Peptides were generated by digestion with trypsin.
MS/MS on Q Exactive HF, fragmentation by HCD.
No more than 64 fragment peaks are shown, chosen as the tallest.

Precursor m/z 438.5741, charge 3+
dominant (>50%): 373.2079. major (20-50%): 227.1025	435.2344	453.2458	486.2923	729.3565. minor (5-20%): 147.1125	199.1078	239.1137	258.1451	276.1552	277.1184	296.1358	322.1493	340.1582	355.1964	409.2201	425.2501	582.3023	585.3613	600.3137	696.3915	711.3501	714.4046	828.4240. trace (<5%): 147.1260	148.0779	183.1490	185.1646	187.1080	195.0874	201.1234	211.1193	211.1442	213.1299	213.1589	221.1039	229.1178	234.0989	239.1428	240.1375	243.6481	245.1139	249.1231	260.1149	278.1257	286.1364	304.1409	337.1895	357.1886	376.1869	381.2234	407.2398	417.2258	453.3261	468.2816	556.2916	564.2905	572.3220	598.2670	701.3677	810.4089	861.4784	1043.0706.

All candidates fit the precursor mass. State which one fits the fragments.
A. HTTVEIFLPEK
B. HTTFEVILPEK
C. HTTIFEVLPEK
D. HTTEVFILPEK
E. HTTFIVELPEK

Answer: C
Compare the matched b and y ions: 9 for A, 9 for B, 15 for C, 9 for D and 11 for E.

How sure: high, 99%
Fragment matches: 147.1125 is y1+ | 183.1490 is LP-CO internal | 185.1646 is VL-CO internal | 187.1080 is y3++ | 199.1078 is PE-CO internal | 201.1234 is EV-CO internal | 211.1193 is a2+ | 211.1442 is LP internal | 213.1589 is VL internal | 221.1039 is b2-H2O+ | 227.1025 is PE internal | 229.1178 is EV internal | 239.1137 is b2+ | 243.6481 is y4++ | 249.1231 is FE-CO internal | 258.1451 is y2-H2O+ | 276.1552 is y2+ | 277.1184 is FE internal | 322.1493 is b3-H2O+ | 340.1582 is b3+ | 355.1964 is y3-H2O+ | 373.2079 is y3+ | 376.1869 is FEV internal | 425.2501 is a4+ | 435.2344 is b4-H2O+ | 453.2458 is b4+ | 468.2816 is y4-H2O+ | 486.2923 is y4+ | 572.3220 is a5+ | 582.3023 is b5-H2O+ | 585.3613 is y5+ | 600.3137 is b5+ | 696.3915 is y6-H2O+ | 711.3501 is b6-H2O+ | 714.4046 is y6+ | 729.3565 is b6+ | 810.4089 is b7-H2O+ | 828.4240 is b7+ | 861.4784 is y7+